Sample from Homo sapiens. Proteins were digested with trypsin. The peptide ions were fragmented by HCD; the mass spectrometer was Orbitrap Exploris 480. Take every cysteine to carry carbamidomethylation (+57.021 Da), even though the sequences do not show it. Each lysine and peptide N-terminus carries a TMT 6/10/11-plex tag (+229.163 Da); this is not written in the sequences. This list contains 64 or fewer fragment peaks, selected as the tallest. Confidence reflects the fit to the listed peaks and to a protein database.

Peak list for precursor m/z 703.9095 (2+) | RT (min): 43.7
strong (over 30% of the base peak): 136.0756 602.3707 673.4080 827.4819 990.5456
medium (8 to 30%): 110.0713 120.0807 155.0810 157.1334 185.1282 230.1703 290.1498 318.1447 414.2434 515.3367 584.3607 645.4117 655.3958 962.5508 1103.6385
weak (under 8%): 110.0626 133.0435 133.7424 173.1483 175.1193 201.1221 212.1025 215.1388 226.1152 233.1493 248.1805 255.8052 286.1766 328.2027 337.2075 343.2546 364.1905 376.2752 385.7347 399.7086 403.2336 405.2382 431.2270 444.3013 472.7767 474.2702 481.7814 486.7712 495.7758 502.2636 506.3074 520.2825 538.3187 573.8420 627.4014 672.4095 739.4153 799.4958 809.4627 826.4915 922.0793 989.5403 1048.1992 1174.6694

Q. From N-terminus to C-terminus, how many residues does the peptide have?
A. It has 12 residues.

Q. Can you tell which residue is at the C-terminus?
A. It is threonine (T).

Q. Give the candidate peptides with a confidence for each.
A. LTASAPGYLAIT
Reliability: confident, 99%

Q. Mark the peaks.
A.
m/z 673.4080: b5
m/z 827.4819: b7
m/z 136.0756: imm(Y)
m/z 990.5456: b8
m/z 602.3707: b4
m/z 962.5508: a8
m/z 655.3958: b5-H2O
m/z 230.1703: tag ion
m/z 318.1447: internal PGY
m/z 645.4117: a5
m/z 155.0810: internal PG
m/z 157.1334: internal LA-CO
m/z 584.3607: b4-H2O
m/z 515.3367: b3
m/z 1103.6385: b9
m/z 185.1282: internal LA
m/z 444.3013: b2
m/z 343.2546: b1
m/z 1174.6694: b10
m/z 233.1493: y2
m/z 215.1388: y2-H2O
m/z 502.2636: internal PGYLA
m/z 431.2270: internal PGYL
m/z 286.1766: y3-H2O

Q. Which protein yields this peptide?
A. Carboxypeptidase E (CPE, P16870), residues 421 to 432.

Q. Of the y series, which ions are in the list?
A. y2.

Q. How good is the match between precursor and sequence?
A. Expected m/z 703.9083; deviation +1.8 ppm.

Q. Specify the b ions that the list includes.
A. b1, b2, b3, b4, b5, b7, b8, b9 and b10.